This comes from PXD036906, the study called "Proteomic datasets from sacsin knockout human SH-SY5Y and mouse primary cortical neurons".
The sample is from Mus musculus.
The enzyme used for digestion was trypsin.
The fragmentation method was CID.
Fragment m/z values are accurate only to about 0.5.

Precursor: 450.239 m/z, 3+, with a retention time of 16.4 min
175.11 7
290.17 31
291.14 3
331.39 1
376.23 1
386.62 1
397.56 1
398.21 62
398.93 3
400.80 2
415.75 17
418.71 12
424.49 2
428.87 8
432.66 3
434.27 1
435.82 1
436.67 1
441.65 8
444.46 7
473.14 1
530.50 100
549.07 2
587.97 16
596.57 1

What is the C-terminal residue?
R, that is, arginine.

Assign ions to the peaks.
175.11 y1 | 290.17 y2 | 400.80 b5++ | 530.50 b8++ | 587.97 b9++

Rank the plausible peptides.
[TMT6plex]-RESVVSGDDR
Confidence: 0.99

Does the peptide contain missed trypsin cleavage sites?
1; cleavage was missed after R1.

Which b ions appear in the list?
b5, b8 and b9.